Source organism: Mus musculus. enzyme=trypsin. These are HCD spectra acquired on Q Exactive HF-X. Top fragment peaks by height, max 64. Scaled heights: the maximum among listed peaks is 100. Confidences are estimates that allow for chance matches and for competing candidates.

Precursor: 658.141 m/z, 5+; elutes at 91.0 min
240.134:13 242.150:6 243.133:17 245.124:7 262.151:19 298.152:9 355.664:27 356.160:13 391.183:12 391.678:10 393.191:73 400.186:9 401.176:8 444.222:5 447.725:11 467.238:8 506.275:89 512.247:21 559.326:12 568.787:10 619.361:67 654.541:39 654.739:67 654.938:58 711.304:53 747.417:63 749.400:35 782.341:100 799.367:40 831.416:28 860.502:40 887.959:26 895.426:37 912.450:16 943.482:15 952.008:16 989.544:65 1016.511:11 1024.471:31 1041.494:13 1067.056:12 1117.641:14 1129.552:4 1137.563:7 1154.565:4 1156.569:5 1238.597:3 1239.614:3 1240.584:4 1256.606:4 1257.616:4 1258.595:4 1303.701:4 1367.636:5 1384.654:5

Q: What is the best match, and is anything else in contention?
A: {"QAQREDALELTEKLDQDWKEIQILMSR": "99%"}

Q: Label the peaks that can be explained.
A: 242.150 (int. IQ) | 243.133 (int. LE) | 245.124 (y2-NH3) | 262.151 (y2) | 298.152 (b5-H2O++) | 355.664 (b6-H2O++) | 356.160 (b6-NH3++) | 391.183 (b7-H2O++) | 391.678 (b7-NH3++) | 393.191 (y3) | 400.186 (b7++) | 401.176 (int. RED) | 444.222 (int. WKE) | 447.725 (b8-H2O++) | 467.238 (b4-NH3) | 506.275 (y4) | 512.247 (b9-H2O++) | 559.326 (y9++) | 568.787 (b10-H2O++) | 619.361 (y5) | 654.541 (prec-H2O^5) | 654.739 (prec-NH3^5) | 654.938 (prec-NH3^5 13C) | 711.304 (b6-NH3) | 747.417 (y6) | 749.400 (y18+++) | 782.341 (b7-NH3) | 799.367 (b7) | 831.416 (y13++) | 860.502 (y7) | 887.959 (y14++) | 895.426 (b8-NH3) | 912.450 (b8) | 943.482 (y15-NH3++) | 952.008 (y15++) | 989.544 (y8) | 1024.471 (b9-NH3) | 1041.494 (b9) | 1067.056 (y17++) | 1117.641 (y9) | 1137.563 (b10-NH3) | 1154.565 (b10) | 1238.597 (b11-NH3) | 1303.701 (y10) | 1367.636 (b12-NH3) | 1384.654 (b12)